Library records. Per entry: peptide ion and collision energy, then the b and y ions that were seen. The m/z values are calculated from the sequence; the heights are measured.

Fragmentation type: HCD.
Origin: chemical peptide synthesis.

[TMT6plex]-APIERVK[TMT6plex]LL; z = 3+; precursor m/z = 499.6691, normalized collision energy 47
132.102 3 y1+
245.186 3 y2+
301.207 100 b1+
398.260 16 b2+
398.748 9 b5++
429.310 5 y5++
448.282 1 b6++
493.832 2 y6++
511.344 30 b3+
598.900 11 y8++
602.444 14 y3+
640.387 12 b4+
701.512 8 y4+
895.556 3 b6+
1196.793 1 y8+

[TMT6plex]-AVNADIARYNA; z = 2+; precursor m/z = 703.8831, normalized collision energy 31
204.098 6 y2+
301.207 37 b1+
367.161 5 y3+
400.276 23 b2+
514.319 11 b3+
520.806 31 b8++
523.262 3 y4+
585.356 7 b4+
594.299 5 y5+
602.338 7 b9++
659.359 23 b10++
700.383 100 b5+
707.383 84 y6+
813.467 13 b6+
822.410 6 y7+
884.504 9 b7+
893.448 5 y8+
1007.490 14 y9+
1106.559 14 y10+

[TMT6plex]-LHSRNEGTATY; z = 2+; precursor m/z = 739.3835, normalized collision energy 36
182.081 31 y1+
283.129 38 y2+
343.254 74 b1+
419.248 13 b5++
480.313 38 b2+
483.770 36 b6++
512.280 23 b7++
562.804 53 b8++
567.345 12 b3+
598.323 56 b9++
648.847 46 b10++
723.446 14 b4+
911.422 9 y8+
966.532 10 b6+
998.454 42 y9+
1023.553 9 b7+
1124.601 14 b8+
1135.513 100 y10+
1195.638 10 b9+

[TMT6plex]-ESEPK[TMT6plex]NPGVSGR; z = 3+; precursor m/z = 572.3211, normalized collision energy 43
175.119 9 y1+
232.140 2 y2+
286.661 1 y6++
319.172 3 y3+
359.213 8 b1+
418.241 2 y4+
446.245 5 b2+
475.262 2 y5+
515.303 8 b5++
522.312 1 y8++
570.838 19 y9++
572.315 100 y6+
575.287 15 b3+
620.851 1 b7++
635.359 2 y10++
649.361 10 b8++
672.340 1 b4+
678.875 7 y11++
686.358 4 y7+
698.895 2 b9++
742.411 1 b10++
770.922 5 b11++
1140.669 1 y9+

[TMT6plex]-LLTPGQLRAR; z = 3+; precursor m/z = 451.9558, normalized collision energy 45
175.119 36 y1+
246.156 16 y2+
258.174 3 y4++
322.204 1 y5++
343.254 100 b1+
350.714 1 y6++
399.241 20 y7++
402.257 2 y3+
449.764 4 y8++
456.338 58 b2+
506.307 2 y9++
515.341 2 y4+
557.386 25 b3+
643.400 2 y5+
700.421 5 y6+
711.460 4 b5+
797.474 15 y7+
898.522 3 y8+
1011.606 1 y9+

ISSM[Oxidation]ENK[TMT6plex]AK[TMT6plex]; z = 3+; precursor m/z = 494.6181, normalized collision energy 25
201.123 19 b2+
288.155 1 b3+
376.276 17 y1+
402.789 17 y3++
435.191 3 b4+
447.313 42 y2+
459.810 42 y4++
518.271 9 b7++
524.332 64 y5++
553.789 2 b8++
564.233 2 b5+
597.849 26 y6++
641.365 91 y7++
684.881 100 y8++

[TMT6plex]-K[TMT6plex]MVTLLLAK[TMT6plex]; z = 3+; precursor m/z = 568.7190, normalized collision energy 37
359.738 11 b2++
376.276 74 y1+
409.272 40 b3++
447.313 68 y2+
459.796 79 b4++
516.338 100 b5++
560.397 67 y3+
572.880 91 b6++
587.428 7 b1+
629.422 34 b7++
664.941 10 b8++
673.481 39 y4+
786.565 11 y5+
887.613 16 y6+
918.585 8 b4+

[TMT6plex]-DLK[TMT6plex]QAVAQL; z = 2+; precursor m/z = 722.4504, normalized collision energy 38
132.102 2 y1+
260.160 5 y2+
331.198 2 y3+
345.197 20 b1+
472.302 35 b4++
507.821 100 b5++
557.355 92 b6++
592.874 62 b7++
656.903 35 b8++
815.539 4 b3+
943.598 6 b4+
986.620 4 y7+
1014.635 9 b5+
1099.704 3 y8+
1113.703 7 b6+
1184.740 4 b7+

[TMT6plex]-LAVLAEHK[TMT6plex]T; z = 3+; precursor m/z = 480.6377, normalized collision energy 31
120.066 59 y1+
307.695 73 y3++
343.254 5 b1+
372.216 14 y4++
407.735 9 y5++
414.291 18 b2+
464.277 9 y6++
477.323 100 y2+
482.295 68 b7++
513.360 64 b3+
614.382 36 y3+
626.444 59 b4+
697.481 41 b5+
743.425 14 y4+
826.524 55 b6+

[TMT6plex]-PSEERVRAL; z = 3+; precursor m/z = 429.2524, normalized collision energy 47
132.102 29 y1+
203.139 15 y2+
307.708 6 y5++
327.223 7 b1+
359.240 31 y3+
372.230 14 y6++
414.255 100 b2+
414.724 33 b5++
458.309 46 y4+
480.267 5 y8++
542.309 10 b7++
543.298 52 b3+
672.340 18 b4+
828.441 3 b5+

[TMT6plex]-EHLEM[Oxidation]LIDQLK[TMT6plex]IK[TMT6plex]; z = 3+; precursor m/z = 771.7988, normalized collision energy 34
359.213 25 b1+
369.703 5 b4++
376.276 49 y1+
423.812 10 y3++
443.221 17 b5++
480.355 7 y4++
489.360 17 y2+
496.272 20 b2+
499.763 10 b6++
544.384 100 y5++
556.305 3 b7++
601.897 13 y6++
609.356 14 b3+
613.818 3 b8++
658.439 8 y7++
714.981 6 y8++
738.398 14 b4+
788.499 4 y9++
846.618 10 y3+
853.020 7 y10++
909.562 7 y11++
913.018 7 b11++
959.702 4 y4+
978.092 4 y12++
1202.787 8 y6+
1226.629 8 b8+

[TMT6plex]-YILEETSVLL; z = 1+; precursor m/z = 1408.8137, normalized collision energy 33
393.234 80 b1+
506.318 100 b2+
619.402 69 b3+
748.444 89 b4+
877.487 95 b5+
978.535 88 b6+
1065.567 84 b7+
1164.635 65 b8+
1277.719 47 b9+